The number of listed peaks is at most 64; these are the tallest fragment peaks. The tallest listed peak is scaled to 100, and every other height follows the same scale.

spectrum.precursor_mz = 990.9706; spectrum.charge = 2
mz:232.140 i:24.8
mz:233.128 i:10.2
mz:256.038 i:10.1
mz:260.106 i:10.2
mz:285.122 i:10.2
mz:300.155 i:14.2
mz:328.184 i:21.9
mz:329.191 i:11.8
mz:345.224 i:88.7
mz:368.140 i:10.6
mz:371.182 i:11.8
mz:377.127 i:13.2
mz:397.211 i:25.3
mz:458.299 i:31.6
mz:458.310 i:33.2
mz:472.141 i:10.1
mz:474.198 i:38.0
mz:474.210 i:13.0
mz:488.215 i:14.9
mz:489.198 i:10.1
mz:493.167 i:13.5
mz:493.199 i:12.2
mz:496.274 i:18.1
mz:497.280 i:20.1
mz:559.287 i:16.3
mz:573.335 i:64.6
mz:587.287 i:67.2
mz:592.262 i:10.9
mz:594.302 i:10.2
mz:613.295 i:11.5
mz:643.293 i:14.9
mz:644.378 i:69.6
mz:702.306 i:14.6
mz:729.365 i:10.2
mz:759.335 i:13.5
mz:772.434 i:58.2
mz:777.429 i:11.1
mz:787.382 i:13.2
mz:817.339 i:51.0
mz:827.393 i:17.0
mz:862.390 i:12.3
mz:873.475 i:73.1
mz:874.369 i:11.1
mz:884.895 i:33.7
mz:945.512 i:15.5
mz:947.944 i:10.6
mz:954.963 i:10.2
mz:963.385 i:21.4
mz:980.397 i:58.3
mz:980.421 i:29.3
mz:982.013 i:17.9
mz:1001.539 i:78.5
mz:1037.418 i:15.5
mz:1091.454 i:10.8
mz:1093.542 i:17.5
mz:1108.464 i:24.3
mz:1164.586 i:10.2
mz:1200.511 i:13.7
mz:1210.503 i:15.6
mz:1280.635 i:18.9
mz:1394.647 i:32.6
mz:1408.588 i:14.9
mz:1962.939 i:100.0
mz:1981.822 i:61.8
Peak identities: 232.140: y2+ +GR, 345.224: y3+ +L, 458.310: y4+ +I, 573.335: y5+ +D, 644.378: y6+ +A, 772.434: y7+ +Q, 873.475: y8+ +T, 1001.539: y10+ +GA, 1164.586: y11+ +Y, 1394.647: y13+ +DD, 827.393: y15++ +C(cam)V, 884.895: y16++ +D, 328.184: b3+ +VLD, 488.215: b4+ +C(cam), 587.287: b5+ +V, 702.306: b6+ +D, 817.339: b7+ +D, 980.397: b8+ +Y, 1037.418: b9+ +G, 1108.464: b10+ +A, 1408.588: b13+ +TQA, 559.287: a5+, 260.106: int C(cam)V, 300.155: int ADI
Top hit: VLDC(cam)VDDYGATQADILGR (prob. 0.99)
Elemental formula: C83H133N23O31S | Precursor error: +0.4 ppm | Bond coverage: 15 of 17 | Precursor neutral mass: 1979.927 Da | Order not shown by the fragments: V1-L2, G17-R18

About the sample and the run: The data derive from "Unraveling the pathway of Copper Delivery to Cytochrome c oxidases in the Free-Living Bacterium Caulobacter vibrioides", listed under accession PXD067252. Taxon: Caulobacter vibrioides NA1000. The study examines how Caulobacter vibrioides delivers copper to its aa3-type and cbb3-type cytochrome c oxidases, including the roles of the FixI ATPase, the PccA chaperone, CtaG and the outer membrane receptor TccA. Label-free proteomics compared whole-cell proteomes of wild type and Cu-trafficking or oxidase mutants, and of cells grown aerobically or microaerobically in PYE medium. The sample: strain: NA1000; material: whole cells. Proteins were digested with trypsin. These spectra were measured on timsTOF Pro.